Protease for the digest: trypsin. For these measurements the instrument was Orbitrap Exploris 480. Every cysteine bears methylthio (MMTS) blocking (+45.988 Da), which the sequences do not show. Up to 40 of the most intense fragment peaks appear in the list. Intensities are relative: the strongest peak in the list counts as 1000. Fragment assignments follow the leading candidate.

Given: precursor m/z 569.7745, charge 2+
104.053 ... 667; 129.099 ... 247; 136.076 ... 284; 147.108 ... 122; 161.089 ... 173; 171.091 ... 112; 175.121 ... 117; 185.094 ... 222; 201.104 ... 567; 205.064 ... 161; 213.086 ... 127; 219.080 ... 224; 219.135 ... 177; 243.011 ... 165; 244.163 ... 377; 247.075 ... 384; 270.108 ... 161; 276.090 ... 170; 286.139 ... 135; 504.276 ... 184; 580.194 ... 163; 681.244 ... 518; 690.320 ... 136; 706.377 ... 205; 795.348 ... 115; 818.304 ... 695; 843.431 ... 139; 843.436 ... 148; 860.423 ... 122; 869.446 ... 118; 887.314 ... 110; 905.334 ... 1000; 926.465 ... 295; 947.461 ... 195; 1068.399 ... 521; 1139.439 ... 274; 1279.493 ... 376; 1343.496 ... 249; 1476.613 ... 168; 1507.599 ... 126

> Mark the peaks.
244.16,y2 +PK
504.28,y4 +PY
706.38,y6 +TT
869.45,y7 +Y
926.47,y8 +G
213.09,b2 +DP
270.11,b3 +G
185.09,a2
136.08,immonium Y

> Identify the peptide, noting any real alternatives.
DPGYTTPYPK
Conf.: near certain

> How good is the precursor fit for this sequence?
That is an error of +0.2 ppm, since the calculated m/z is 569.7744.